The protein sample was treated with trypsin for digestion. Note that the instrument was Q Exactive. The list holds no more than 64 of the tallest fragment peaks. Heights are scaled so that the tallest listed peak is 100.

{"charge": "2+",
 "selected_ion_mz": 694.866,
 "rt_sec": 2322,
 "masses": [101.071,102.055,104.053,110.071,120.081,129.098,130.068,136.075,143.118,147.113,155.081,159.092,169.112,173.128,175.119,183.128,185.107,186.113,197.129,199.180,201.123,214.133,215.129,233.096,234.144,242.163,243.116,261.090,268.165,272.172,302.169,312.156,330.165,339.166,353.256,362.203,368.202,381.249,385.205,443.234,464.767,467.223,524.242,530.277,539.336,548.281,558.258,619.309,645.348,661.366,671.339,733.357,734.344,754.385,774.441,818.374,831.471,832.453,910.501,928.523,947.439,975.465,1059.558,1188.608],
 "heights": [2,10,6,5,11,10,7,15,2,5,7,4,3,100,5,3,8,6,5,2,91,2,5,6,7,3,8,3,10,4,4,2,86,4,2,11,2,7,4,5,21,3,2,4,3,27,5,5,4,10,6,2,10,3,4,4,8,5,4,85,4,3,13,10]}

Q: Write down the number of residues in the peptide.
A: Its length is 13 residues.

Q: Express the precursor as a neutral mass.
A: The calculation (m/z − 1.00728) × 2 returns 1387.717 Da.

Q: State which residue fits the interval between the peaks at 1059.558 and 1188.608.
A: The difference is 129.050, which corresponds to glutamate (E), residue mass 129.043.

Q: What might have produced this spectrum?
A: {"SLEMPGLLWGASK": "high, 99%"}

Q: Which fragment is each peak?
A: 102.055 imm. E; 104.053 imm. M; 147.113 y1; 155.081 int PG; 159.092 imm. W; 173.128 a2; 201.123 b2; 233.096 int EM-CO; 234.144 y2; 261.090 int EM; 268.165 int PGL; 302.169 a3; 312.156 b3-H2O; 330.165 b3; 362.203 y4; 381.249 int PGLL; 464.767 y9 2+; 548.281 y5; 558.258 b5; 661.366 y6; 831.471 y8; 928.523 y9; 1059.558 y10; 1188.608 y11

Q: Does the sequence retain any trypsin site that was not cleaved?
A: The peptide contains none.

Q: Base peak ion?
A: m/z 173.128 = a2; the first 2 residues (SL), charge 1+, minus CO.